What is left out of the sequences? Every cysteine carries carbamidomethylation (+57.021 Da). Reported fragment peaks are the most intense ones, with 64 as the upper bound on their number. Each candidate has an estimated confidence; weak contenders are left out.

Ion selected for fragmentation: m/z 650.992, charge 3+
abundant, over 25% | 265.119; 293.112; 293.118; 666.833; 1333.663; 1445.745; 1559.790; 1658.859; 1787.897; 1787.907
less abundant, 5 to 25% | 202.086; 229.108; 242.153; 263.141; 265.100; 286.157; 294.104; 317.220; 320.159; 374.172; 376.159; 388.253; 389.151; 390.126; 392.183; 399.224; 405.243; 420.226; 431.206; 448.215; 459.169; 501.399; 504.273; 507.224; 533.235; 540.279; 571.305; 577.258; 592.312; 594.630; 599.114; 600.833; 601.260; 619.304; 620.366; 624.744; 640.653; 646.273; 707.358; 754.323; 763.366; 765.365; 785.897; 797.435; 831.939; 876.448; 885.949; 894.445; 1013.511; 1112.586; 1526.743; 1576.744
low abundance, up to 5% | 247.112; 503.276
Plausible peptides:
1. YEVNIGYVHLMEDAGLK (confident, 99%)
Elemental formula: C88H135N21O27S | Matched intensity: 54% | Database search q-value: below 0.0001 | Protein: CTP synthase (pyrG, B8GW64) | Residues: 478-494 | Precursor neutral mass: 1949.954 Da
Labelled peaks:
* 263.141 = internal YV
* 265.119 = a(2)+
* 293.112 = b(2)+
* 317.220 = y(3)+
* 320.159 = internal GYV
* 374.172 = b(3)-H2O+
* 388.253 = y(4)+
* 392.183 = b(3)+
* 448.215 = internal NIGY
* 503.276 = y(5)+
* 619.304 = b(5)+
* 666.833 = y(12)++
* 763.366 = y(7)+
* 876.448 = y(8)+
* 885.949 = y(16)-NH3++
* 894.445 = y(16)++
* 1013.511 = y(9)+
* 1112.586 = y(10)+
* 1445.745 = y(13)+
* 1559.790 = y(14)+
* 1658.859 = y(15)+
* 1787.897 = y(16)+

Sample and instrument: Sample origin: Caulobacter vibrioides NA1000. Cleavage enzyme: trypsin. The experiment used timsTOF Pro as its mass spectrometer.